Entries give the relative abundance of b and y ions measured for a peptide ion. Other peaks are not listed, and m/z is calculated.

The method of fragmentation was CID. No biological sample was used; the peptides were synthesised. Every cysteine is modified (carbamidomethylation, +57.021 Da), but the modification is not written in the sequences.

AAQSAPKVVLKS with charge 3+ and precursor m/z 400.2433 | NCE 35
117.5761 1 = y2^2+
143.0815 8 = b2
174.1181 1 = y3^2+
234.1448 1 = y2
271.1401 2 = b3
273.1865 1 = y5^2+
327.6821 1 = b7^2+
347.2289 16 = y3
358.1721 2 = b4
377.2163 14 = b8^2+
385.7604 6 = y7^2+
421.2789 5 = y8^2+
426.7505 1 = b9^2+
429.2092 1 = b5
446.2973 2 = y4
464.7949 42 = y9^2+
483.2926 1 = b10^2+
526.2620 1 = b6
528.8242 100 = y10^2+
545.3657 1 = y5
547.3400 1 = b11^2+
564.3428 21 = y11^2+
654.3569 1 = b7
673.4607 1 = y6
753.4254 1 = b8
770.5134 1 = y7
841.5505 1 = y8
852.4938 1 = b9
928.5826 1 = y9
965.5778 1 = b10

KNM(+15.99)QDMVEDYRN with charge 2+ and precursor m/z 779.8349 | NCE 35
243.1452 14 = b2
289.1619 2 = y2
390.1806 4 = b3
398.1852 1 = y6^2+
432.1911 1 = b7^2+
452.2252 100 = y3
463.7055 2 = y7^2+
496.7124 1 = b8^2+
518.2391 7 = b4
521.2189 1 = y8^2+
554.2259 3 = b9^2+
567.2521 19 = y4
585.2482 4 = y9^2+
633.2661 23 = b5
635.7576 13 = b10^2+
658.7659 9 = y10^2+
696.2947 26 = y5
713.8081 43 = b11^2+
715.7874 62 = y11^2+
764.3066 14 = b6
795.3632 15 = y6
863.3750 8 = b7
926.4036 34 = y7
992.4176 11 = b8
1041.4305 13 = y8
1107.4446 84 = b9
1169.4891 11 = y9
1270.5078 4 = b10
1316.5245 25 = y10
1426.6090 1 = b11
1430.5675 12 = y11

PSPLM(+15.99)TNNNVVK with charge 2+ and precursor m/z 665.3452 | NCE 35
246.1812 2 = y2
282.1448 1 = b3
344.1928 1 = y6^2+
345.2496 1 = y3
395.2289 2 = b4
459.2926 2 = y4
468.2344 1 = y8^2+
542.2643 6 = b5
573.3028 100 = y10^2+
573.3355 100 = y5
616.8188 11 = y11^2+
643.3120 6 = b6
687.3784 2 = y6
757.3549 1 = b7
788.4261 8 = y7
871.3978 2 = b8
935.4615 7 = y8
985.4407 2 = b9
1048.5455 2 = y9
1084.5092 2 = b10
1145.5983 6 = y10
1183.5776 3 = b11
1232.6304 1 = y11

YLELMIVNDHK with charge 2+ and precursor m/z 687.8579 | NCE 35
277.1547 30 = b2
284.1717 14 = y2
363.2007 3 = y6^2+
399.1987 6 = y3
406.1973 36 = b3
428.7209 7 = y7^2+
485.2629 11 = y8^2+
513.2416 35 = y4
519.2813 48 = b4
549.7842 42 = y9^2+
606.3263 58 = y10^2+
612.3100 74 = y5
650.3218 37 = b5
725.3940 91 = y6
763.4059 21 = b6
856.4346 100 = y7
862.4743 17 = b7
969.5186 64 = y8
976.5172 2 = b8
1091.5442 5 = b9
1098.5612 61 = y9
1211.6453 2 = y10
1228.6030 20 = b10

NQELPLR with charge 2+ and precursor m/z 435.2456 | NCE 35
175.1190 2 = y1
243.1088 41 = b2
249.6736 1 = y4^2+
288.2030 1 = y2
372.1514 18 = b3
378.2242 9 = y6^2+
385.2558 49 = y3
485.2354 17 = b4
498.3398 35 = y4
582.2882 1 = b5
627.3824 100 = y5
695.3723 1 = b6
755.4410 1 = y6

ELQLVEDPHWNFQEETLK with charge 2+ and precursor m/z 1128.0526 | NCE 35
361.2445 1 = y3
371.1925 1 = b3
484.2766 3 = b4
490.2871 1 = y4
583.3450 6 = b5
597.7931 1 = y9^2+
619.3297 2 = y5
666.3226 1 = y10^2+
681.3279 1 = b11^2+
712.3876 3 = b6
714.8489 7 = y11^2+
747.3883 2 = y6
754.8621 1 = b12^2+
772.3624 1 = y12^2+
827.4146 7 = b7
836.8837 1 = y13^2+
883.4127 1 = b14^2+
886.4179 3 = y14^2+
894.4567 4 = y7
924.4673 1 = b8
942.9600 4 = y15^2+
947.9340 1 = b15^2+
998.4578 5 = b16^2+
1006.9893 2 = y16^2+
1008.4996 10 = y8
1054.9999 1 = b17^2+
1061.5262 4 = b9
1063.5312 1 = y17^2+
1194.5790 11 = y9
1247.6055 5 = b10
1331.6378 4 = y10
1361.6484 3 = b11
1428.6907 100 = y11
1508.7168 3 = b12
1543.7175 16 = y12
1636.7754 2 = b13
1672.7601 17 = y13
1765.8180 2 = b14
1771.8286 5 = y14
1884.9126 1 = y15
1894.8606 2 = b15
1995.9083 1 = b16

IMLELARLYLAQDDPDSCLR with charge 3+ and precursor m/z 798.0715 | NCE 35
245.1318 4 = b2
288.2030 5 = y2
358.2159 4 = b3
374.1763 23 = y6^2+
414.2440 3 = b7^2+
431.6898 6 = y7^2+
448.2337 9 = y3
470.7860 11 = b8^2+
487.2585 9 = b4
489.2033 2 = y8^2+
535.2657 15 = y4
552.3177 45 = b9^2+
553.2325 45 = y9^2+
588.7511 78 = y10^2+
600.3425 5 = b5
608.8597 66 = b10^2+
644.3783 56 = b11^2+
645.2932 51 = y11^2+
650.2927 10 = y5
671.3796 11 = b6
708.4076 30 = b12^2+
726.8248 24 = y12^2+
747.3454 100 = y6
765.9211 44 = b13^2+
783.3669 19 = y13^2+
823.4346 18 = b14^2+
827.4808 18 = b7
861.4174 7 = y14^2+
862.3723 86 = y7
871.9609 1 = b15^2+
896.9360 17 = y15^2+
929.4744 5 = b16^2+
940.5648 38 = b8
972.9904 6 = b17^2+
977.3993 97 = y8
1017.9993 21 = y17^2+
1074.5414 65 = y18^2+
1103.6282 86 = b9
1105.4579 70 = y9
1109.5477 29 = b19^2+
1140.0615 3 = y19^2+
1176.4950 39 = y10
1216.7123 67 = b10
1287.7494 30 = b11
1289.5791 26 = y11
1415.8079 1 = b12
1452.6423 1 = y12
1530.8348 1 = b13
1645.8618 5 = b14

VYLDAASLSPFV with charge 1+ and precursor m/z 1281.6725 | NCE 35
362.2074 2 = y3
376.2231 1 = b3
449.2395 5 = y4
491.2500 3 = b4
562.2871 3 = b5
562.3235 3 = y5
633.3243 8 = b6
649.3555 11 = y6
720.3563 25 = b7
720.3926 25 = y7
791.4298 7 = y8
833.4404 71 = b8
906.4567 3 = y9
920.4724 100 = b9
1017.5251 4 = b10
1019.5408 6 = y10
1164.5935 26 = b11
1182.6041 1 = y11